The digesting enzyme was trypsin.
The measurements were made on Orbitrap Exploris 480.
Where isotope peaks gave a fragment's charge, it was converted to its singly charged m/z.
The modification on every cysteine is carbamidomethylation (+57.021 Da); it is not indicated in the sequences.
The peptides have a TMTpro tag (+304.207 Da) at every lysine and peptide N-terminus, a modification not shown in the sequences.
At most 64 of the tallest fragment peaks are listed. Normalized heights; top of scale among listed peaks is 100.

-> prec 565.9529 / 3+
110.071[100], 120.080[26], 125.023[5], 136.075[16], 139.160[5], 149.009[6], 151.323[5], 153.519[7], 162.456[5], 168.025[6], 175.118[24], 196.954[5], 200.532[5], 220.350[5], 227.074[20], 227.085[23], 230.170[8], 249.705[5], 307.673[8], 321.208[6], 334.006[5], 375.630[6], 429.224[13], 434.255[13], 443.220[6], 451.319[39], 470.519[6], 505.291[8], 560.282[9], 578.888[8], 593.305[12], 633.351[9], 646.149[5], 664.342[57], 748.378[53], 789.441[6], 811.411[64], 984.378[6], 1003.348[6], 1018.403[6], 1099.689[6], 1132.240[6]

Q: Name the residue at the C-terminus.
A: Residue: arginine (R).

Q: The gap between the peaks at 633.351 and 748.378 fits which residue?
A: Here the gap is 115.027, a match for aspartate (D) with its residue mass of 115.027.

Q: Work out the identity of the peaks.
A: 175.118 = y1 +R, 593.305 = y5, 664.342 = y6 +A, 811.411 = y7 +F, 434.255 = b1 +E, 505.291 = b2 +A, 633.351 = b3 +Q, 748.378 = b4 +D, 443.220 = b5^2 +H, 110.071 = imm. H, 120.080 = imm. F

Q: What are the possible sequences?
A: EAQDHFAMTSVR - confident

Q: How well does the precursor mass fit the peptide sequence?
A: The calculated m/z is 565.9530, so the error is -0.1 ppm.

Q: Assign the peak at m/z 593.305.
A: m/z 593.305 = y5; the last 5 residues (MTSVR), charge 1+.

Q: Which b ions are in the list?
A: b1, b2, b3, b4 and b5.

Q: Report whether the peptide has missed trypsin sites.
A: Zero missed sites.